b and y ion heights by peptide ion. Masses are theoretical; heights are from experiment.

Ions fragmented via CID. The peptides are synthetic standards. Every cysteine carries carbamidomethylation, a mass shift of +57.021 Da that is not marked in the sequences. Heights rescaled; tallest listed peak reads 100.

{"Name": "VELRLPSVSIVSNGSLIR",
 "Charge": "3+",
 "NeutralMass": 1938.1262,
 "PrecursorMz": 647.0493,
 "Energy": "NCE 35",
 "mz": [201.147, 229.118, 273.174, 288.203, 306.197, 330.195, 342.202, 398.240, 401.287, 423.246, 447.774, 479.788, 488.319, 491.290, 498.303, 523.304, 545.341, 547.832, 572.838, 597.366, 611.388, 616.354, 640.882, 659.383, 708.440, 721.422, 726.414, 746.416, 769.930, 795.472, 799.473, 826.473, 845.484, 894.541, 958.568, 981.573, 1045.600, 1094.657, 1144.668, 1193.725, 1231.700, 1394.800],
 "intensity": [1, 2, 1, 7, 1, 3, 3, 3, 8, 10, 5, 4, 9, 8, 5, 8, 12, 47, 14, 100, 20, 25, 25, 39, 5, 4, 15, 61, 16, 5, 7, 18, 28, 7, 2, 8, 2, 10, 1, 1, 1, 1],
 "label": ["y3^2", "b2", "y5^2", "y2", "b5^2", "y6^2", "b3", "b7^2", "y3", "y8^2", "b8^2", "y9^2", "y4", "b9^2", "b4", "y10^2", "y5", "b10^2", "y11^2", "b11^2", "b5", "y12^2", "b12^2", "y6", "b6", "y14^2", "b14^2", "y7", "b15^2", "b7", "y15^2", "b16^2", "y8", "b8", "y9", "b9", "y10", "b10", "y11", "b11", "y12", "b13"]}

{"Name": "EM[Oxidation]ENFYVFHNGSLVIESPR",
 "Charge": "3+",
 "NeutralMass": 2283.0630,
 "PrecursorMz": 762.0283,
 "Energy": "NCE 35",
 "mz": [244.627, 272.172, 277.085, 301.169, 350.703, 359.204, 406.128, 407.245, 479.272, 488.246, 520.171, 536.293, 601.330, 604.823, 664.274, 678.357, 700.399, 727.891, 792.843, 809.423, 813.483, 830.303, 842.377, 882.957, 898.919, 900.515, 929.371, 939.979, 957.536, 963.441, 1004.500, 1006.957, 1055.483, 1071.579, 1076.439, 1078.017, 1208.638, 1213.498, 1454.775, 1584.679],
 "intensity": [2, 3, 1, 1, 3, 12, 2, 3, 1, 30, 1, 2, 100, 19, 6, 63, 71, 70, 9, 76, 28, 10, 14, 28, 6, 10, 3, 21, 7, 4, 42, 1, 1, 3, 3, 4, 1, 1, 4, 1],
 "label": ["y4^2", "y2", "b2", "y5^2", "y6^2", "y3", "b3", "y7^2", "y9^2", "y4", "b4", "y10^2", "y5", "y11^2", "b10^2", "y12^2", "y6", "y13^2", "b13^2", "y14^2", "y7", "b6", "b14^2", "y15^2", "b15^2", "y8", "b7", "y16^2", "y9", "b16^2", "y17^2", "b17^2", "b18^2", "y10", "b8", "y18^2", "y11", "b9", "y13", "b13"]}

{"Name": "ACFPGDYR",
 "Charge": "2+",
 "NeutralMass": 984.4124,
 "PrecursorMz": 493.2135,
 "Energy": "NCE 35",
 "mz": [175.119, 232.075, 304.145, 338.182, 377.680, 379.143, 453.209, 457.695, 476.196, 510.231, 533.218, 607.283, 648.245, 754.352, 811.308, 914.383],
 "intensity": [1, 39, 1, 25, 11, 42, 1, 6, 3, 3, 1, 100, 19, 85, 1, 1],
 "label": ["y1", "b2", "y5^2", "y2", "y6^2", "b3", "y3", "y7^2", "b4", "y4", "b5", "y5", "b6", "y6", "b7", "y7"]}